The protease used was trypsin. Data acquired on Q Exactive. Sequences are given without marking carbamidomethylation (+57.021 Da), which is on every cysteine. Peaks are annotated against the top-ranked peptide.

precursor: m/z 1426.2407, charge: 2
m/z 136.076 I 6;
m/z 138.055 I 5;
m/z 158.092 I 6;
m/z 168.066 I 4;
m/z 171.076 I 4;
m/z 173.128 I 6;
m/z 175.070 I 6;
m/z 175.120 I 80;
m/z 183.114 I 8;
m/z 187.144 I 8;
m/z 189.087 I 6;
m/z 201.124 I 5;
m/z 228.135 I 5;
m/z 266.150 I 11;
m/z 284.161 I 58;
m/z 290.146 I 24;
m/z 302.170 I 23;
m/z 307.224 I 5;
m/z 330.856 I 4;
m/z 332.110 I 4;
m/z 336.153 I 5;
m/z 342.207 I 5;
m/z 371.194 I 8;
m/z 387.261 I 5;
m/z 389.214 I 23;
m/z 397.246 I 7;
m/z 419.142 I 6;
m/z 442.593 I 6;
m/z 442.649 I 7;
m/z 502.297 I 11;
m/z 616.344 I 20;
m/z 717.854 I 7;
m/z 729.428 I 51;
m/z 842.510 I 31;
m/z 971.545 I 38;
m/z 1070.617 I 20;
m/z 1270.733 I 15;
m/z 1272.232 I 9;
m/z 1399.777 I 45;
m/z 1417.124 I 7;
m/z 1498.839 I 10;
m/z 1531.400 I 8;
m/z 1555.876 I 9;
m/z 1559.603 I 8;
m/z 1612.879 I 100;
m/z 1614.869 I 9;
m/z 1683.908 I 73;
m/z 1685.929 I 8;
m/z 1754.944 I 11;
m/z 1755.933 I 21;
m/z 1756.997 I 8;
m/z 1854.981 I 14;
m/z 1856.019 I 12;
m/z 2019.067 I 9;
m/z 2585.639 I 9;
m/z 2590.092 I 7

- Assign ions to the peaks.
  136.08  Imm-Y
158.09  y1-NH3
171.08  internal ST-H2O
173.13  a2
175.07  internal SS
175.12  y1
183.11  b2-H2O
189.09  internal ST
201.12  b2
228.14  internal LN
284.16  b3-H2O
290.15  y2
302.17  b3
332.11  internal SED
336.15  internal YTA
389.21  y3
397.25  b4-H2O
419.14  internal SSED
502.30  b5
616.34  y5
729.43  y6
842.51  y7
971.55  y8
1070.62  y9
1270.73  y11
1399.78  y12
1498.84  y13
1555.88  y14
1612.88  y15
1683.91  y16
1754.94  y17
1755.93  y17 isotope
1856.02  y18
2019.07  y19

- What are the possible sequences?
  LSTLSSEDYTAAGGVESIVEILNLVDR
Confidence: almost certain
Could also be: none close

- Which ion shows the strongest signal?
  The peak at m/z 1612.879 belongs to y15, i.e. the last 15 residues (GGVESIVEILNLVDR), charge 1+.

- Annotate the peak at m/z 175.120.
  What appears at m/z 175.120 is y1, namely the last residue (R), charge 1+.